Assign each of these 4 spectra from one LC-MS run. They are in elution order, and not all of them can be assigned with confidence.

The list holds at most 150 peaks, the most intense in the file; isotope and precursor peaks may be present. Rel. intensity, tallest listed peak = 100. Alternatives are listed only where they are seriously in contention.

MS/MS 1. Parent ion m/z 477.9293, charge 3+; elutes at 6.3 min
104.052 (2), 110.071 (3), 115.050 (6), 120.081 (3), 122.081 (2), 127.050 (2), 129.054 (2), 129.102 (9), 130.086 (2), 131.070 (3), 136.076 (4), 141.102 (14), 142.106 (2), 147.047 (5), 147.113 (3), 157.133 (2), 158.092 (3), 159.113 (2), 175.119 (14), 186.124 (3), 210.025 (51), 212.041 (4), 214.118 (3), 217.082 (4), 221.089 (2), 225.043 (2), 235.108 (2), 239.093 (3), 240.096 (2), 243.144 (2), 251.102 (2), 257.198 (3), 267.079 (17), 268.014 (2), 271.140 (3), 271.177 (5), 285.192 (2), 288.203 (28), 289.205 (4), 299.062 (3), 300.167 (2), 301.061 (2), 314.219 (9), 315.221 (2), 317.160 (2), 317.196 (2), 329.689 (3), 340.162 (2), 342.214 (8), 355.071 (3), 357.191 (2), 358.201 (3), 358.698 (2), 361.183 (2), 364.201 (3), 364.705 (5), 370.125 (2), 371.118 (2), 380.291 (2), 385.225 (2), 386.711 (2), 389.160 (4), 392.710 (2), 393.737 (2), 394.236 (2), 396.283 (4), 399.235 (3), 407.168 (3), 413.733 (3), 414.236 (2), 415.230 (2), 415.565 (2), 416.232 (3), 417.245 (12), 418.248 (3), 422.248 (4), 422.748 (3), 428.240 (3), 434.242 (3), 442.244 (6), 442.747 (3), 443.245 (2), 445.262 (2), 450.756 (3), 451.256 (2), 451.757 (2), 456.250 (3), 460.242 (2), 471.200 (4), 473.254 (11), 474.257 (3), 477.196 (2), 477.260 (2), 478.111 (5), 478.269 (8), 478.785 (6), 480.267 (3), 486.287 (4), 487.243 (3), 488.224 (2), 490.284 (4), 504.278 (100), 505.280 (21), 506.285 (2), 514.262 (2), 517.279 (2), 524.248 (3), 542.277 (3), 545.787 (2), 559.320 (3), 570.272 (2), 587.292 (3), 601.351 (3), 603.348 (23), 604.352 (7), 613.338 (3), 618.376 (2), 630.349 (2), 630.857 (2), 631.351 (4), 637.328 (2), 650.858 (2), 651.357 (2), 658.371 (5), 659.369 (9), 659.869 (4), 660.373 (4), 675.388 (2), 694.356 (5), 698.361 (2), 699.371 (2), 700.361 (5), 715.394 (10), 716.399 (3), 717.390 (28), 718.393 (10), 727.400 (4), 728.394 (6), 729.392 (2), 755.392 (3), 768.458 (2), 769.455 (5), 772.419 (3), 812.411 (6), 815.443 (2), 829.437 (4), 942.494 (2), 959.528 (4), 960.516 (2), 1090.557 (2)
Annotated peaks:
y1 +R	175.119
y2 +I	288.203
y3 +E	417.245
y4 +S	504.278
y5 +V	603.348
y6 +N	717.390
y7 +K[GG]	959.528
y7^2	480.267
y8^2 +M	545.787
b2 +K[GG]V	342.214
b3 +M	473.254
b4 +K[GG]	715.394
b4^2	358.201
b5 +N	829.437
y1-NH3	158.092
y2-NH3	271.177
y3-H2O	399.235
y6-NH3	700.361
y7-NH3	942.494
b4-NH3	698.361
b5-NH3	812.411
a2	314.219
a3	445.262
int NV-CO	186.124
int NV	214.118
int SE	217.082
int K[GG]N	357.191
immonium M	104.052
y2 13C	289.205
a2 13C	315.221
y3 13C	418.248
b3 13C	474.257
y4 13C	505.280
y4 13C2	506.285
y5 13C	604.352
b4 13C	716.399
y6 13C	718.393
Proposed peptides: {"K[GG]VMK[GG]NVSEIR": 0.80}

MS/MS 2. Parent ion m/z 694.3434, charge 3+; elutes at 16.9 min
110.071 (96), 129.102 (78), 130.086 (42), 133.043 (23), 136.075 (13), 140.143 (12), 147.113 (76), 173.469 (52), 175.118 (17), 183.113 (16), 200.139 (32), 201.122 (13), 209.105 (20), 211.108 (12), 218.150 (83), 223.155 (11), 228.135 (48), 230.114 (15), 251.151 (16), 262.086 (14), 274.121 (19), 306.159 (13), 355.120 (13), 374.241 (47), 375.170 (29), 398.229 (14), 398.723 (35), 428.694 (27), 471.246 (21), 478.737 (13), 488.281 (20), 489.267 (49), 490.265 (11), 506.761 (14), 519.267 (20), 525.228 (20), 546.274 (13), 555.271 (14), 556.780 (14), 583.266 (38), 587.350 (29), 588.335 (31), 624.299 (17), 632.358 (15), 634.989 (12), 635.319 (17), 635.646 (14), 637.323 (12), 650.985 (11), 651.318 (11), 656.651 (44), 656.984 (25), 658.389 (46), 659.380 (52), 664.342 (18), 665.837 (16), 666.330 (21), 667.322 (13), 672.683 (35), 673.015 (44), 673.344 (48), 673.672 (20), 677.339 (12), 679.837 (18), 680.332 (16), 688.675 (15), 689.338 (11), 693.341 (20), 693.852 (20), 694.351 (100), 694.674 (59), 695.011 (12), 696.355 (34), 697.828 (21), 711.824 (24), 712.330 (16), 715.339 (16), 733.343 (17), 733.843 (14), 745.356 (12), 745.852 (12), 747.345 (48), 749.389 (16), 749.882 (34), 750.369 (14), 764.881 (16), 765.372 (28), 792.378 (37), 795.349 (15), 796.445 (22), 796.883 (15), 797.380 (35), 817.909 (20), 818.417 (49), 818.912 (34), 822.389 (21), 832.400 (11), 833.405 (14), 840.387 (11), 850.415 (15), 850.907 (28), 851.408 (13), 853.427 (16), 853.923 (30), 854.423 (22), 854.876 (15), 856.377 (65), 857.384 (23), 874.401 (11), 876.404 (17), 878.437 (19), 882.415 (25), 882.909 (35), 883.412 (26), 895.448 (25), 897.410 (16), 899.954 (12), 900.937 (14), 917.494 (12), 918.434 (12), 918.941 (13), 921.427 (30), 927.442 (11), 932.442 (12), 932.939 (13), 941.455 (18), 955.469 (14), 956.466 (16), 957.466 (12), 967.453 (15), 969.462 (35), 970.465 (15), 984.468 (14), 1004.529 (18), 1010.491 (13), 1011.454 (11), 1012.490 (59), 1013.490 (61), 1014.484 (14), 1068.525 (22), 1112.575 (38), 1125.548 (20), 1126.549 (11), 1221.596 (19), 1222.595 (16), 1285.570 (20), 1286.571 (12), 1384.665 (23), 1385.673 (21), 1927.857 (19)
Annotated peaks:
y1 +K	147.113
y2 +A	218.150
y4 +GV	374.241
y5 +N[Deamidated]	489.267
y6 +V	588.335
y7 +A	659.380
y8 +H	796.445
y8^2	398.723
y9 +C[Carbamidomethyl]	956.466
y9^2	478.737
y10 +G	1013.490
y11 +V	1112.575
y11^2	556.780
y14^2 +LC[Carbamidomethyl]I	749.882
y15^2 +H	818.417
y16^2 +A	853.923
y17^2 +M[Oxidation]	927.442
y18^2 +N	984.468
y18^3	656.651
b2 +IN	228.135
b3 +M[Oxidation]	375.170
b5 +AH	583.266
b6 +L	696.355
b7 +C[Carbamidomethyl]	856.377
b7^2	428.694
b8 +I	969.462
b9 +V	1068.525
b10 +G	1125.548
b11 +C[Carbamidomethyl]	1285.570
b12^2 +H	711.824
b13^2 +A	747.345
b14^2 +V	796.883
b16^2 +N[Deamidated]G	882.909
b17^2 +V	932.442
y1-H2O	129.102
y1-NH3	130.086
y2-NH3	201.122
y17-CH4SO^2	895.448
b2-NH3	211.108
b5-CH4SO	519.267
b7-CH4SO	792.378
b11-CH4SO	1221.596
b16-NH3^2	874.401
a2	200.139
a5	555.271
precursor-NH3^3	688.675
int AH	209.105
int HL-CO	223.155
int HL	251.151
int NM[Oxidation]	262.086
int LC[Carbamidomethyl]	274.121
int GC[Carbamidomethyl]H	355.120
immonium H	110.071
immonium C(cam)	133.043
y18^3 13C	656.984
b12^2 13C	712.330
y15^2 13C	818.912
y16^2 13C	854.423
b7 13C	857.384
b16^2 13C	883.412
b17^2 13C	932.939
y9 13C	957.466
b8 13C	970.465
y10 13C	1014.484
b10 13C	1126.549
b11-CH4SO 13C	1222.595
b11 13C	1286.571
Proposed peptides: {"INM[Oxidation]AHLC[Carbamidomethyl]IVGC[Carbamidomethyl]HAVN[Deamidated]GVAK": 0.98}
Modifications: oxidation on M3, carbamidomethylation on C7, carbamidomethylation on C11 and deamidation on N15
Theoretical neutral mass: 2080.0016 Da
Order taken from the database: none

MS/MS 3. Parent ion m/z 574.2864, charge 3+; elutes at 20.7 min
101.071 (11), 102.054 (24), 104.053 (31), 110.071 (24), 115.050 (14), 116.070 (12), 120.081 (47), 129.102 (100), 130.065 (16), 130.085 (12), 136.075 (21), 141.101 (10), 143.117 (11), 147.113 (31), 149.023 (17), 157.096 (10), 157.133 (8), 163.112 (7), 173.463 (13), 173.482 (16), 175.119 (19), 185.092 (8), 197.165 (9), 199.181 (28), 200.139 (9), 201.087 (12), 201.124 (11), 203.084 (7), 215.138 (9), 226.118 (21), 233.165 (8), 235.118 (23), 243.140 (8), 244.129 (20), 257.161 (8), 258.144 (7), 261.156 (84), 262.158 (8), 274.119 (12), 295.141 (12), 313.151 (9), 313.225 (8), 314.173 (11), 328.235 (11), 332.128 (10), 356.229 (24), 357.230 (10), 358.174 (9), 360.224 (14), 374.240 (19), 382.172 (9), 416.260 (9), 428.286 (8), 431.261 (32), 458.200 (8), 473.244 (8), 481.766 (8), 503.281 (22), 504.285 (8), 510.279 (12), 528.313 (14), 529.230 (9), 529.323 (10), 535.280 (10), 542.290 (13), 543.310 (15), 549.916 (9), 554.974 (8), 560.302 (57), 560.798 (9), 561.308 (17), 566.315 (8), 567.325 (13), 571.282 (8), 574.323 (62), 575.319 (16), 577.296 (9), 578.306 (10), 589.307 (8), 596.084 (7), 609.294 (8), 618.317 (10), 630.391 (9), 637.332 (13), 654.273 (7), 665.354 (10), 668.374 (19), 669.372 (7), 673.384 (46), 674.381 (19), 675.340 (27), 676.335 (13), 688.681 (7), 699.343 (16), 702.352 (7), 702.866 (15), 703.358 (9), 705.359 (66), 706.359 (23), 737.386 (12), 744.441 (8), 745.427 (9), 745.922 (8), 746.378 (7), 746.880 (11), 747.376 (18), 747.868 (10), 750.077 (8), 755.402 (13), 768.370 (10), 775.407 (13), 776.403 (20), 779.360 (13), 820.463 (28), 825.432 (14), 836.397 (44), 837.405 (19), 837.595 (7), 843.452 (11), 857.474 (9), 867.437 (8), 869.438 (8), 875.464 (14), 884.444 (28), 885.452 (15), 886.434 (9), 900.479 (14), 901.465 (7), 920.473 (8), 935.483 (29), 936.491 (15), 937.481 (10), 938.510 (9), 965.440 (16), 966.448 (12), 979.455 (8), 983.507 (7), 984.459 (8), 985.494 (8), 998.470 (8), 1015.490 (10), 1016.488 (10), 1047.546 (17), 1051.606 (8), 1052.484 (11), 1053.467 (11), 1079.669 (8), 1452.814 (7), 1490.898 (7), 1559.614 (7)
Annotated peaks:
y1 +K	147.113
y2 +N	261.156
y3 +I	374.240
y4 +E	503.281
y6 +MA	705.359
y7 +M	836.397
y8 +E	965.440
y9 +S	1052.484
b2 +K[GG]L	356.229
b5 +PSQ	668.374
b6 +S	755.402
b7 +E	884.444
b8 +M	1015.490
y1-H2O	129.102
y1-NH3	130.085
y2-NH3	244.129
y4-H2O^2	243.140
b6-H2O	737.386
b8-NH3	998.470
a2	328.235
int PSQ-H2O	295.141
int PSQ	313.151
int AEI	314.173
int MAE	332.128
immonium Q	101.071
immonium E	102.054
immonium M	104.053
y2 13C	262.158
b2 13C	357.230
y4 13C	504.285
b5 13C	669.372
y6 13C	706.359
y7 13C	837.405
b7 13C	885.452
y8 13C	966.448
b8 13C	1016.488
Proposed peptides: {"K[GG]LPSQSEMMAEINK at M+1": 0.99}
Modifications: a diglycine remnant of ubiquitin on K1
Theoretical neutral mass: 1718.8331 Da
Order taken from the database: K1-L2, P3-Q5, M9-A10

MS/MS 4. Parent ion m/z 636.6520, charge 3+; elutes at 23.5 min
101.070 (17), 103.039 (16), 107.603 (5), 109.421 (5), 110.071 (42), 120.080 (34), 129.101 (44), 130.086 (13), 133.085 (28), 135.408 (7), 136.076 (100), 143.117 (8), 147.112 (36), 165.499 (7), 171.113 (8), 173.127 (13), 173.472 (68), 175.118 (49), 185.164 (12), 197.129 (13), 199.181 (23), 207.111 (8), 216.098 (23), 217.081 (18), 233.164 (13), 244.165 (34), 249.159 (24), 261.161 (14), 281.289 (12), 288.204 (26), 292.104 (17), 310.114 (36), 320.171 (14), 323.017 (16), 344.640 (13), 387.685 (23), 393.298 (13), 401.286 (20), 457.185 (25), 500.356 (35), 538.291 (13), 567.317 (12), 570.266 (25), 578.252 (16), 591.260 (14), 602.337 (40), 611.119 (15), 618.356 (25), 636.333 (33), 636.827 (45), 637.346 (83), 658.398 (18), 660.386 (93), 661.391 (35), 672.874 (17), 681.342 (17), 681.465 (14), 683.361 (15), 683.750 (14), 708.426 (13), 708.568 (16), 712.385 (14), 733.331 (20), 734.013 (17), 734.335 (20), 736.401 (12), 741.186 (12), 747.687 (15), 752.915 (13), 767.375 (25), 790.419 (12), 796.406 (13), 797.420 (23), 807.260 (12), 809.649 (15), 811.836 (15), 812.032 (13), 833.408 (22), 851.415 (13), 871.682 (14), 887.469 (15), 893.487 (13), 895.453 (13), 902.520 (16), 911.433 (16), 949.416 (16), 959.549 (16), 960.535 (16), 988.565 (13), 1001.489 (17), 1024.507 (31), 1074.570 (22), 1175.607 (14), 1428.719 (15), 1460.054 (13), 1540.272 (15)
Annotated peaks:
y1 +R	175.118
y2 +L	288.204
y3 +I	401.286
y4 +V	500.356
y5 +C[Carbamidomethyl]	660.386
y6 +K[GG]	902.520
y7 +G	959.549
y8 +N[Deamidated]	1074.570
y9 +T	1175.607
b3 +GDH	310.114
b4 +F	457.185
b5 +L	570.266
b6 +Y	733.331
b8 +TN[Deamidated]	949.416
b3-H2O	292.104
immonium H	110.071
immonium F	120.080
immonium Y	136.076
y5 13C	661.391
Proposed peptides: {"GDHFLYTN[Deamidated]GK[GG]C[Carbamidomethyl]VILR": 0.90}
Modifications: deamidation on N8, a diglycine remnant of ubiquitin on K10 and carbamidomethylation on C11
Theoretical neutral mass: 1906.9360 Da
Order taken from the database: G1-H3

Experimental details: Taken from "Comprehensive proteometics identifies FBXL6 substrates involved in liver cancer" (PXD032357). The sample is from Mus musculus. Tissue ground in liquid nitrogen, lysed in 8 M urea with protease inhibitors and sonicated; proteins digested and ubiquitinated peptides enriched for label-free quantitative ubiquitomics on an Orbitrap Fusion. Sample details: material: liver tissue; health: normal tissue. Digest: trypsin. Acquisition details: instrument Orbitrap Fusion, fragmentation HCD.